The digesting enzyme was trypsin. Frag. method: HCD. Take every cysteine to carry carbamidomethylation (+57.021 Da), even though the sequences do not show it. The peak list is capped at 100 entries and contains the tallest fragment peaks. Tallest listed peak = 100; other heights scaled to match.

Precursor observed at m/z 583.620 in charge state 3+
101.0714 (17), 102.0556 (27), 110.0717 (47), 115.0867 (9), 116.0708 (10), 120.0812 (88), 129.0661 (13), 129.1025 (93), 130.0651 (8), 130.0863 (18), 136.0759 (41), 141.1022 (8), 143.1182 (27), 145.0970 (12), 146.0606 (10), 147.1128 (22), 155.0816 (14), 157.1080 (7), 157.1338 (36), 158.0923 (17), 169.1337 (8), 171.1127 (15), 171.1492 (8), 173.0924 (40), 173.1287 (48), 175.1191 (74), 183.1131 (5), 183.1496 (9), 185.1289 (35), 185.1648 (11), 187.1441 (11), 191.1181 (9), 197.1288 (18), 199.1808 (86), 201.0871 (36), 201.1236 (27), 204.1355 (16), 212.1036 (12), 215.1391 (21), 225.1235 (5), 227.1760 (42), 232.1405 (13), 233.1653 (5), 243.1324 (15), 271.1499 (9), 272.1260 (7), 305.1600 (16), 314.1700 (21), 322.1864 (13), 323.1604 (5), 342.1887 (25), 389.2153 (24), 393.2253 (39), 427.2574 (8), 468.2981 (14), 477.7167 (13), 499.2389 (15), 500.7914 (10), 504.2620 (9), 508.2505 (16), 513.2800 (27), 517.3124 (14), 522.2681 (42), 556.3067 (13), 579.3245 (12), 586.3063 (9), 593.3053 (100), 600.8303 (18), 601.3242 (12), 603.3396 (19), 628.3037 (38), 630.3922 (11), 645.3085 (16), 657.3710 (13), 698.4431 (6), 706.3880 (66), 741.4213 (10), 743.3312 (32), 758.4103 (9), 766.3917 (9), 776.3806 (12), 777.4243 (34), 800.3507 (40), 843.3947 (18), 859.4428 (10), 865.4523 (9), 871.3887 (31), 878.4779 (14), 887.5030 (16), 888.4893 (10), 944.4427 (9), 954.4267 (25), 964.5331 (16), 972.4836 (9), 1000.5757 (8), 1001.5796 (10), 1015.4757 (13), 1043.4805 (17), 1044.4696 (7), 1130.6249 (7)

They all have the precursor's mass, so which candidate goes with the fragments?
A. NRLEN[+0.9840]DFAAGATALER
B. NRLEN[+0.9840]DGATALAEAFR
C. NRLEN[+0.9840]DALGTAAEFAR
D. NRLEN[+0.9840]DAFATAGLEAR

Best fit: B
b and y ions matched in the spectrum: 5 for A, 16 for B, 8 for C and 5 for D.

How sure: probable
Assigned peaks: 102.0556 = immonium E; 120.0812 = immonium F; 157.1080 = y1-H2O; 158.0923 = y1-NH3; 175.1191 = y1; 271.1499 = b2; 272.1260 = int(AEA); 305.1600 = y2-NH3; 314.1700 = int(LAE); 322.1864 = y2; 389.2153 = y7²⁺; 393.2253 = y3; 477.7167 = b9-H2O²⁺; 504.2620 = y4-H2O; 513.2800 = b4; 522.2681 = y4; 593.3053 = y5; 628.3037 = b5; 706.3880 = y6; 743.3312 = b6; 777.4243 = y7; 800.3507 = b7; 843.3947 = a8; 871.3887 = b8; 878.4779 = y8; 954.4267 = b9-H2O; 1015.4757 = a10; 1043.4805 = b10